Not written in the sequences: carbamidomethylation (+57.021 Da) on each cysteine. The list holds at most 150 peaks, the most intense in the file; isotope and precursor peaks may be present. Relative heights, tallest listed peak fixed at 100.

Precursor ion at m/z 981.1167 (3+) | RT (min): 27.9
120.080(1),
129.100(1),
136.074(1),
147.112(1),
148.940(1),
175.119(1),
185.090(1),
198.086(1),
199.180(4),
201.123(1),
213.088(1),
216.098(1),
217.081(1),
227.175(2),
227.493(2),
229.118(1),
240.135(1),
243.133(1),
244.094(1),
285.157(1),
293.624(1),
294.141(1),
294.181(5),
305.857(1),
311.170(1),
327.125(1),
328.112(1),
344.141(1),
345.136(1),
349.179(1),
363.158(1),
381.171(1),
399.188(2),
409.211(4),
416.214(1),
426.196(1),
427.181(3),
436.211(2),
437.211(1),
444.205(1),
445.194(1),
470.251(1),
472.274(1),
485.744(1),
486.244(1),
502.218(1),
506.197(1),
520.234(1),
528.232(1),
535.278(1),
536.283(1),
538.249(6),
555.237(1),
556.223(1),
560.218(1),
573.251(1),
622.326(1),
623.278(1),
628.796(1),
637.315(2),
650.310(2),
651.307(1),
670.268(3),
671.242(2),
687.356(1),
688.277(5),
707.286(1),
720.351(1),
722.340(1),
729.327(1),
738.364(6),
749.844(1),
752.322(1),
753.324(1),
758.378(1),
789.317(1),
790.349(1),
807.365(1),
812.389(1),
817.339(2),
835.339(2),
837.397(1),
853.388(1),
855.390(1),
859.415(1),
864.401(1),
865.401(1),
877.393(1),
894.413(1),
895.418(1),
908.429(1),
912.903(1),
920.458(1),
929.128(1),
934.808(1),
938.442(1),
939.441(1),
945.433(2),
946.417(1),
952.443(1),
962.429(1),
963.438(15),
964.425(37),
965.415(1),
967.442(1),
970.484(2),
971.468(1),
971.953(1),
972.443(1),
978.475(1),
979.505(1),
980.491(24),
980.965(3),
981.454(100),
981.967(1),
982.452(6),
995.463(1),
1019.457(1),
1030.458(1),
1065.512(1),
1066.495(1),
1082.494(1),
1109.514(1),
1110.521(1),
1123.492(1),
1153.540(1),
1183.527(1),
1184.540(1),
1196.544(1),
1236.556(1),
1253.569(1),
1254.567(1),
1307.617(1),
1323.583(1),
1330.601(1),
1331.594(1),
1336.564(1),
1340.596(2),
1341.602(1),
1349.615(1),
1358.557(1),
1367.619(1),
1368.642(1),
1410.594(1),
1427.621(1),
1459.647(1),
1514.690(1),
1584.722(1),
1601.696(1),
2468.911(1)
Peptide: LLEGEDAHLSSSQFSSGSQSSR[Deamidated]DVSSSR
Probability: 0.90
PTMs: citrullination on R22
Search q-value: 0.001
Protein: Keratin, type I cytoskeletal 14 (KRT14, P05785)
Residues: 40-67
Residues whose order the peaks leave open: E3-H8, S11-Q13, Q19-S20, S21-R22
Peaks accounted for:
m/z 120.080: imm(F)
m/z 175.119: y1
m/z 198.086: internal SQ-H2O
m/z 199.180: a2
m/z 201.123: internal LS
m/z 216.098: internal SQ
m/z 227.175: b2
m/z 243.133: internal LE
m/z 349.179: y3
m/z 436.211: y4
m/z 437.211: internal DAHL
m/z 535.278: y5
m/z 536.283: y5 isotope
m/z 650.310: y6
m/z 790.349: y7-NH3
m/z 864.401: b17-H2O²⁺
m/z 865.401: b8
m/z 877.393: y8-NH3
m/z 894.413: y8
m/z 895.418: y8 isotope
m/z 963.438: y9-H2O
m/z 964.425: y9-NH3
m/z 971.953: b19-H2O²⁺
m/z 978.475: b9
m/z 1030.458: y20-NH3²⁺
m/z 1065.512: b10
m/z 1109.514: y10
m/z 1110.521: y10 isotope
m/z 1196.544: y11
m/z 1236.556: y12-NH3
m/z 1253.569: y12
m/z 1254.567: y12 isotope
m/z 1323.583: y13-NH3
m/z 1340.596: y13
m/z 1341.602: y13 isotope
m/z 1349.615: b13-H2O
m/z 1367.619: b13
m/z 1410.594: y14-NH3
m/z 1427.621: y14
m/z 1514.690: b14
m/z 1584.722: b15-NH3

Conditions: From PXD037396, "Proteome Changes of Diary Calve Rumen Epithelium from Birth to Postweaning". The sample was obtained from Bos taurus. Recorded for this sample: strain: Holstein; material: rumen epithelium. Proteins were subjected to digestion with trypsin. For these measurements the instrument was Q Exactive HF and fragmentation was done by HCD.